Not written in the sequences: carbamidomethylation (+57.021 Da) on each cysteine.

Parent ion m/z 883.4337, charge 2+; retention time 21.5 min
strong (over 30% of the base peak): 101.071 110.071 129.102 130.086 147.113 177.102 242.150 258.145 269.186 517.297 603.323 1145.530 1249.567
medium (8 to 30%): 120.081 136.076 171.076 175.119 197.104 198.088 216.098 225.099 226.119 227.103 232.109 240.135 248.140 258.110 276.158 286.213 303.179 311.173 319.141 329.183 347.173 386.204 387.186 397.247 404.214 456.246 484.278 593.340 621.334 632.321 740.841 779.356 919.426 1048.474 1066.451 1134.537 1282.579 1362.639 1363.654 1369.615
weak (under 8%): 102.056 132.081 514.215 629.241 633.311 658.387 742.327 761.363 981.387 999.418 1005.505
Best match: (ac)-LIQSHPESAEDLQEK
Posterior probability: 0.99
PTMs: acetylation on the N-terminus
Chemical formula: C75H120N20O29
Calculated mass: 1764.8530 Da
Precursor error: -0.1 ppm
Intensity explained: 78%
Protein: Spectrin alpha chain, non-erythrocytic 1 (SPTAN1, Q13813)
Organism: Homo sapiens
Residues the ladder does not order: L1-I2, S8-A9
Assigned peaks:
* 101.07 = Imm-Q
* 102.06 = Imm-E
* 110.07 = Imm-H
* 129.10 = y1-H2O+
* 130.09 = y1-NH3+
* 147.11 = y1+
* 197.10 = int SH-CO
* 198.09 = int QS-H2O
* 216.10 = int QS
* 225.10 = int SH
* 227.10 = int PE
* 242.15 = int IQ
* 258.11 = int QE
* 258.15 = y2-H2O+
* 269.19 = b2+
* 276.16 = y2+
* 311.17 = int IQS-H2O
* 329.18 = int IQS
* 386.20 = y3-H2O+
* 387.19 = y3-NH3+
* 397.25 = b3+
* 404.21 = y3+
* 484.28 = b4+
* 514.22 = int PESAE
* 517.30 = y4+
* 593.34 = a5+
* 603.32 = b5-H2O+
* 621.33 = b5+
* 629.24 = int PESAED
* 632.32 = y5+
* 740.84 = y13-NH3++
* 761.36 = y6+
* 919.43 = y8+
* 1005.51 = b9+
* 1048.47 = y9+
* 1134.54 = b10+
* 1145.53 = y10+
* 1249.57 = b11+
* 1282.58 = y11+
* 1362.64 = b12+
* 1363.65 = b12+ iso1
* 1369.62 = y12+

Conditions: This one is from Homo sapiens. Recorded for this sample: run type: fraction series; material: post-mortem brain tissue; clinical group: dementia; fraction: ERLIC fraction 11. The protease used was trypsin. Fragmented using HCD.